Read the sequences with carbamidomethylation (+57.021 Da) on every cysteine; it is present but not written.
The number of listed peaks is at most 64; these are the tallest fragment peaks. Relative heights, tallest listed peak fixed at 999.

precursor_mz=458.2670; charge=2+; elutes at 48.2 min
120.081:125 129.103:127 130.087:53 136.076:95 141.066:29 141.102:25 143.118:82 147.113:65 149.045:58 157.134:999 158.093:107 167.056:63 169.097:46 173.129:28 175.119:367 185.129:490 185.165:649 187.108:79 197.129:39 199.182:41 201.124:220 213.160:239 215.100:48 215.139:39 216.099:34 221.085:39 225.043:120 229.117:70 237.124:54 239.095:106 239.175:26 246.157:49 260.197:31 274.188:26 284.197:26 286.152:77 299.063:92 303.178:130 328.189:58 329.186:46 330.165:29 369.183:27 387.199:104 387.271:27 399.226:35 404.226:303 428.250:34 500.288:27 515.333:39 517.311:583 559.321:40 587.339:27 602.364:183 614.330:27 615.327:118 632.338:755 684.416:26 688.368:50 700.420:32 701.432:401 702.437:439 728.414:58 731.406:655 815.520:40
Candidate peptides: {"ALVDITGAR": "99%"}
Chemical formula: C39H70N12O13 | Error: +1.0 ppm | Precursor neutral mass: 914.519 Da
Fragment matches: y1 (175.119), y2 (246.157), y3 (303.178), y4 (404.226), y5 (517.311), y6 (632.338), y7 (731.406), b2 (185.129), b3 (284.197), b4 (399.226), y1-NH3 (158.093), y3-NH3 (286.152), y4-NH3 (387.199), y5-NH3 (500.288), y6-H2O (614.330), a2 (157.134), internal LV-CO (185.165), internal IT-H2O (197.129), internal DI-CO (201.124), internal LV (213.160), internal IT (215.139), internal DI (229.117), internal LVD (328.189), internal DIT (330.165)

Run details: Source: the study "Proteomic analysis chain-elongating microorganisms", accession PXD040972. Protein cleavage by trypsin. Which instrument and fragmentation? Q Exactive and HCD.